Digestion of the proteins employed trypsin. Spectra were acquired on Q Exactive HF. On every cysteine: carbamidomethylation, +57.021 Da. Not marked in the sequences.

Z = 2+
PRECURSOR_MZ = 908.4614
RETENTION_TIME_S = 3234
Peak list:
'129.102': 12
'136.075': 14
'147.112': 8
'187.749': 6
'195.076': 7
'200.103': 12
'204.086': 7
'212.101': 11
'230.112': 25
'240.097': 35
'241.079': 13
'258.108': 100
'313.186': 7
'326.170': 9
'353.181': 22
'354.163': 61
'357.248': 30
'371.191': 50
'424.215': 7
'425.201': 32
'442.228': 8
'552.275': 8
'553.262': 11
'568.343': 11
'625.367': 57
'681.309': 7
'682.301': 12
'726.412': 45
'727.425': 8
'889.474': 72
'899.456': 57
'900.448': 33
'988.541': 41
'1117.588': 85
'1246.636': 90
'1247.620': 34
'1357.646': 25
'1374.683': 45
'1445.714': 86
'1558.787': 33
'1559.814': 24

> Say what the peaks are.
147.112: y(1) +K
357.248: y(3) +PI
568.343: y(5) +PN
625.367: y(6) +G
726.412: y(7) +T
889.474: y(8) +Y
988.541: y(9) +V
1117.588: y(10) +E
1246.636: y(11) +E
1374.683: y(12) +Q
1445.714: y(13) +A
258.108: b(2) +QE
371.191: b(3) +I
442.228: b(4) +A
129.102: y(1)-H2O
1357.646: y(12)-NH3
240.097: b(2)-H2O
241.079: b(2)-NH3
353.181: b(3)-H2O
354.163: b(3)-NH3
424.215: b(4)-H2O
425.201: b(4)-NH3
552.275: b(5)-H2O
553.262: b(5)-NH3
682.301: b(6)-NH3
230.112: a(2)
899.456: prec-H2O^2
200.103: internal AQ
212.101: internal PN
313.186: internal IAQ
136.075: immonium Y

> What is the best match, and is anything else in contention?
QEIAQEEVYTGPNPIK, 0.99